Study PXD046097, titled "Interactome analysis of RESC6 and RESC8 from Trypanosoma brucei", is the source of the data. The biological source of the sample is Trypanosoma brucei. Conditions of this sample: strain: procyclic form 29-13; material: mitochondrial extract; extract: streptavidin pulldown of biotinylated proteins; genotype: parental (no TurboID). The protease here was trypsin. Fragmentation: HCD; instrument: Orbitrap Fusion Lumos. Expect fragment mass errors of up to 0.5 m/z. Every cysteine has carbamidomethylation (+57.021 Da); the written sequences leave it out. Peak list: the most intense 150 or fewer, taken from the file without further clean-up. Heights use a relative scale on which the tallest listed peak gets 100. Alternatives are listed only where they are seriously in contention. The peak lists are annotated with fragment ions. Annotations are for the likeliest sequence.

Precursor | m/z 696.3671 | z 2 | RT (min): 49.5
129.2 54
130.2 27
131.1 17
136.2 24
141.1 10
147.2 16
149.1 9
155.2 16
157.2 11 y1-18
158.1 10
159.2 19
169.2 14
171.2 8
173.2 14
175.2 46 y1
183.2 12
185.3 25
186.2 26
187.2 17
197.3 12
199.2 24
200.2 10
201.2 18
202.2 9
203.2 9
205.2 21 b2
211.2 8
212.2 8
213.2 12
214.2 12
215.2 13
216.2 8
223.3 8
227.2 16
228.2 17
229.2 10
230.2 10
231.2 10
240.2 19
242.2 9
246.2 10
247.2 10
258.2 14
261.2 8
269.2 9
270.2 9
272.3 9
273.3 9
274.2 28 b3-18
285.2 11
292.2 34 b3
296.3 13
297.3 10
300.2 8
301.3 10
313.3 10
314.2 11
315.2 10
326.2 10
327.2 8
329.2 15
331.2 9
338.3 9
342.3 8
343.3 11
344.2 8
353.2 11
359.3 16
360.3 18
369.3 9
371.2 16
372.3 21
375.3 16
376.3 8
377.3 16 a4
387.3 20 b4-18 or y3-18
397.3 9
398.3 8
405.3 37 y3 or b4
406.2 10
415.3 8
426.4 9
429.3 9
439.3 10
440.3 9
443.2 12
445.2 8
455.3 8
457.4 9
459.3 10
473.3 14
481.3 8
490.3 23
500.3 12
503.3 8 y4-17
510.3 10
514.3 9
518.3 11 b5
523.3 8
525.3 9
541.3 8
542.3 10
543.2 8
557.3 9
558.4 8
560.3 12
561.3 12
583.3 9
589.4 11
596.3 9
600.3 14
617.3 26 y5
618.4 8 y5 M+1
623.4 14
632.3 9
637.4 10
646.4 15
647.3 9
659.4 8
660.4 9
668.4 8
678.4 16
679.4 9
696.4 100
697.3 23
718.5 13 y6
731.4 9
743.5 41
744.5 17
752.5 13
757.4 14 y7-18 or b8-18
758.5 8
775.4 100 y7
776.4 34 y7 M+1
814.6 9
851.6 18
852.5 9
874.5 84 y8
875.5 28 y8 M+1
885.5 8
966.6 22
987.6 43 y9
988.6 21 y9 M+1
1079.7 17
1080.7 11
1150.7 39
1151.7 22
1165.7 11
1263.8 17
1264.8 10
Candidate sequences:
  FGSLLVGTPDTER, very high, 99%
Matched intensity: 26% | Bonds covered: 8 of 12 | Organism: Trypanosoma brucei | Neutral mass: 1390.720 Da